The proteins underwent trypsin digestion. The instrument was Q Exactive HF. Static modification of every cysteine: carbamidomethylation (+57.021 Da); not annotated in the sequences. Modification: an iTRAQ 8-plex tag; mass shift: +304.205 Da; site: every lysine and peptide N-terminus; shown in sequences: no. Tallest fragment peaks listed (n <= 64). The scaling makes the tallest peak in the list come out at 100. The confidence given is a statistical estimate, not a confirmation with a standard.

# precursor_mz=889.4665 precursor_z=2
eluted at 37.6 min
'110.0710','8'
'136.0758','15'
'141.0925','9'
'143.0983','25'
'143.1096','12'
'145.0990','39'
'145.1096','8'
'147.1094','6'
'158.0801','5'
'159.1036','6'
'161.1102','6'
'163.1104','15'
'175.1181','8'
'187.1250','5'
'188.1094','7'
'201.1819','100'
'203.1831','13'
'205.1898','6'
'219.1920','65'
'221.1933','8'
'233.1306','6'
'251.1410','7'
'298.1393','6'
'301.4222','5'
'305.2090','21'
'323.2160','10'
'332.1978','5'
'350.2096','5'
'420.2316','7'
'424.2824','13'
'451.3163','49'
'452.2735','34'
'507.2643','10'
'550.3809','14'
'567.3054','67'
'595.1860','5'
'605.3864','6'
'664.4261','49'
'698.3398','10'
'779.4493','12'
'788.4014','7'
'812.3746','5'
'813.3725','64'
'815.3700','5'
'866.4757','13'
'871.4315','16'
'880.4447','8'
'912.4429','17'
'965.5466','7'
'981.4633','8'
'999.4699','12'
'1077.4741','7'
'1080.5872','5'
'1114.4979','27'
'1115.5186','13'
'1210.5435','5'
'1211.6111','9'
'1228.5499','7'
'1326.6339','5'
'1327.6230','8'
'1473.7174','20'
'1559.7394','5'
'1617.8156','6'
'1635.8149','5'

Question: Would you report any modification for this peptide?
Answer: Yes, it carries deamidation on N7.

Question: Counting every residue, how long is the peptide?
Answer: Residues: 10.

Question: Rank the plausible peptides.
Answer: {"FDMDVSN(deam)NVK": "secure, 99%"}

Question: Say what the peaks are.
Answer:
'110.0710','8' [unassigned]
'136.0758','15' [unassigned]
'141.0925','9' [unassigned]
'143.0983','25' [unassigned]
'143.1096','12' [unassigned]
'145.0990','39' [unassigned]
'145.1096','8' [unassigned]
'147.1094','6' [unassigned]
'158.0801','5' [unassigned]
'159.1036','6' [unassigned]
'161.1102','6' [unassigned]
'163.1104','15' [unassigned]
'175.1181','8' [unassigned]
'187.1250','5' [unassigned]
'188.1094','7' [unassigned]
'201.1819','100' [unassigned]
'203.1831','13' [unassigned]
'205.1898','6' [unassigned]
'219.1920','65' [unassigned]
'221.1933','8' [unassigned]
'233.1306','6' [unassigned]
'251.1410','7' [unassigned]
'298.1393','6' [unassigned]
'301.4222','5' [unassigned]
'305.2090','21' [whole tag]
'323.2160','10' [unassigned]
'332.1978','5' [unassigned]
'350.2096','5' [unassigned]
'420.2316','7' [unassigned]
'424.2824','13' [a1]
'451.3163','49' [y1]
'452.2735','34' [b1]
'507.2643','10' [unassigned]
'550.3809','14' [y2]
'567.3054','67' [b2]
'595.1860','5' [unassigned]
'605.3864','6' [unassigned]
'664.4261','49' [y3]
'698.3398','10' [b3]
'779.4493','12' [y4]
'788.4014','7' [unassigned]
'812.3746','5' [unassigned]
'813.3725','64' [b4]
'815.3700','5' [unassigned]
'866.4757','13' [y5]
'871.4315','16' [unassigned]
'880.4447','8' [precursor-H2O^2]
'912.4429','17' [b5]
'965.5466','7' [y6]
'981.4633','8' [b6-H2O]
'999.4699','12' [b6]
'1077.4741','7' [unassigned]
'1080.5872','5' [y7]
'1114.4979','27' [b7]
'1115.5186','13' [unassigned]
'1210.5435','5' [b8-H2O]
'1211.6111','9' [y8]
'1228.5499','7' [b8]
'1326.6339','5' [y9]
'1327.6230','8' [b9]
'1473.7174','20' [unassigned]
'1559.7394','5' [unassigned]
'1617.8156','6' [unassigned]
'1635.8149','5' [unassigned]

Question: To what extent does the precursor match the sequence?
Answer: The m/z calculates to 889.4662, so the error is +0.4 ppm.

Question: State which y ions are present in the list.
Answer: y1, y2, y3, y4, y5, y6, y7, y8 and y9.

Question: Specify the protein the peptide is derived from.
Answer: Dolichyl-diphosphooligosaccharide--protein glycosyltransferase subunit 2 (C7M84_014726, A0A3R7QH39), residues 491 to 500.